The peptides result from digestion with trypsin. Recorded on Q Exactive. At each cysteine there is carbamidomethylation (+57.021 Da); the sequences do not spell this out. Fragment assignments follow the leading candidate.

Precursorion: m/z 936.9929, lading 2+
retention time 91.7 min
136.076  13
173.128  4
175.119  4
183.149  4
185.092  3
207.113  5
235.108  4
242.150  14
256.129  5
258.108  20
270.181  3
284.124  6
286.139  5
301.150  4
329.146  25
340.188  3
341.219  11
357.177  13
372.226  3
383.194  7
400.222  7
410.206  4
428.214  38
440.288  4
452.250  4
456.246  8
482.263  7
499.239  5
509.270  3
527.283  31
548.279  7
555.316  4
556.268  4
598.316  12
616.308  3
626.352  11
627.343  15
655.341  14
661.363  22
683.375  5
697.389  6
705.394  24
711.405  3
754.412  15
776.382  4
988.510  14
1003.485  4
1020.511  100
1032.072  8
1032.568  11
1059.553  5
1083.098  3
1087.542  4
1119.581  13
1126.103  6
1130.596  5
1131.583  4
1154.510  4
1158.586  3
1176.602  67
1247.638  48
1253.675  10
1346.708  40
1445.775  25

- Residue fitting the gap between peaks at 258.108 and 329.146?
  The peaks are 71.038 apart, matching alanine (A) with residue mass 71.037.

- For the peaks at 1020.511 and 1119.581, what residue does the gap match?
  The distance between the peaks is 99.070, which fits the residue mass of valine (V), 99.068.

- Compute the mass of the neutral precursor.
  1871.971 Da, obtained as 2 × (m/z − 1.00728).

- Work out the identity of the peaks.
  y9 1020.511 | y11 1176.602 | y12 1247.638 | y13 1346.708 | b5 428.214 | b6 527.283 | y14 1445.775 | b4 329.146 | y6 661.363 | b3 258.108 | b9 754.412 | int AAV 242.150 | y10 1119.581 | int DAAV 357.177 | b7 626.352 | int AAVV 341.219 | a5 400.222 | y5 548.279 | b8 697.389 | int DIG 286.139 | a4 301.150 | y9-NH3 1003.485 | y1 175.119 | b5-H2O 410.206 | b6-H2O 509.270 | int AVV 270.181 | y11-H2O 1158.586

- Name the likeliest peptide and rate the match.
  ADAAVVVAGVPFDIGTTNR
ID confidence: almost certain, 99%

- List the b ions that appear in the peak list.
  b3, b4, b5, b6, b7, b8 and b9.

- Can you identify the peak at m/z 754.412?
  The m/z 754.412 peak is b9, meaning the first 9 residues (ADAAVVVAG), charge 1+.

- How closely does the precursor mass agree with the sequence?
  m/z (calc) = 936.9943; error = -1.5 ppm.